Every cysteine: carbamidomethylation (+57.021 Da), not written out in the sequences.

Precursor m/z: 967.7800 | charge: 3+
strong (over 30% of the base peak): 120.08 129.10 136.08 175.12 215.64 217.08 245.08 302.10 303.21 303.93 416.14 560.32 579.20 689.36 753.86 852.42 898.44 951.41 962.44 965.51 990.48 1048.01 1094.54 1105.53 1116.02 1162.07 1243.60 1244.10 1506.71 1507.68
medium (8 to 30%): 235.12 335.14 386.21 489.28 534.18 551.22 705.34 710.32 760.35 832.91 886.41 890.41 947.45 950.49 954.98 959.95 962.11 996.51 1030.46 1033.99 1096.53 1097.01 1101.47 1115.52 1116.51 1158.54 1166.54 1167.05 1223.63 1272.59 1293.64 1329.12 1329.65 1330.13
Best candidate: DEGNYLDDALMKQDAQELYEAGEKR [almost certain, 99%]
Chemical formula: C122H189N33O47S | Monoisotopic mass: 2900.3134 Da | Precursor error: +1.6 ppm | Protein match: Annexin A4 (Anxa4, P97429) | Residues: 161-185
Peaks accounted for: immonium Y (136.08), y1 (175.12), a2 (217.08), b2 (245.08), b3 (302.10), y2 (303.21), internal GNY (335.14), internal AGEK (386.21), b4 (416.14), y4 (489.28), y5 (560.32), b5 (579.20), y6 (689.36), y13-NH3++ (760.35), y14++ (832.91), y7 (852.42), y15++ (898.44), y16++ (954.98), p-NH3+++ (962.11), p-NH3+++ 13C (962.44), y8 (965.51), y17++ (990.48), y18++ (1048.01), y9 (1094.54), y19-H2O++ (1096.53), y19-NH3++ (1097.01), y19++ (1105.53), y20++ (1162.07), y21++ (1243.60), y21++ 13C (1244.10), y11 (1293.64), y23++ (1329.12)

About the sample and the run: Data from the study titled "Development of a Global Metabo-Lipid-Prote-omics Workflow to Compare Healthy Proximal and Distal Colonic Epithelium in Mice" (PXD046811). Material from Mus musculus was analysed. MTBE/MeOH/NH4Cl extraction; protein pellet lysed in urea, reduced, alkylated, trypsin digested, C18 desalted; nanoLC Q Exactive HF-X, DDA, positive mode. Sample details: genotype: wild type; health: healthy. The proteins underwent trypsin digestion. MS2 spectra: HCD, acquired on Q Exactive HF-X.